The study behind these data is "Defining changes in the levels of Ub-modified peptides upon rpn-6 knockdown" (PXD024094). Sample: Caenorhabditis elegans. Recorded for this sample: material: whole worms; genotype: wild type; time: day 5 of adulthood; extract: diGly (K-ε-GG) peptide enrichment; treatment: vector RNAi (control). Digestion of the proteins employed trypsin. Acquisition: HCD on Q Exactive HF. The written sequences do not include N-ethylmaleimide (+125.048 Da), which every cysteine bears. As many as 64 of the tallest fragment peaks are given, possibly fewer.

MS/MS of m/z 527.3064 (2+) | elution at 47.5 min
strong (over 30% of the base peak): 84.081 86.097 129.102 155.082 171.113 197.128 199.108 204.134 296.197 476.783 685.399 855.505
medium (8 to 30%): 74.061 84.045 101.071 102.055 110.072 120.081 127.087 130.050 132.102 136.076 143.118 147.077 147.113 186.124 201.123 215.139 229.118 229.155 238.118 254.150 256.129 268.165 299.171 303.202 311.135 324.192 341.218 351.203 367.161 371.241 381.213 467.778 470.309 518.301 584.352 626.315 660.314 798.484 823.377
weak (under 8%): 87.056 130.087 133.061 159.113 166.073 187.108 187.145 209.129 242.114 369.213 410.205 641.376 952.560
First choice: TPGLTNVRPV
ID confidence: firm, 99%
Modifications: none | Elemental formula: C46H80N14O14 | Precursor error: +0.4 ppm | Backbone bonds with an ion: 8 of 9 | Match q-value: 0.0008 | Species: Caenorhabditis elegans | Observed mass: 1052.598 Da | Residues the ladder does not order: P9-V10
Assignments: 74.061 = a1, 86.097 = imm(L/I), 87.056 = imm(N), 127.087 = internal PG-28, 155.082 = internal PG, 171.113 = a2, 197.128 = y2-18, 199.108 = b2, 215.139 = y2, 238.118 = b3-18, 256.129 = b3, 268.165 = internal PGL, 341.218 = a4, 351.203 = b4-18, 369.213 = b4, 371.241 = y3, 467.778 = y9-18(2+), 470.309 = y4, 476.783 = y9(2+), 518.301 = prec-18(2+), 584.352 = y5, 685.399 = y6, 798.484 = y7, 855.505 = y8, 952.560 = y9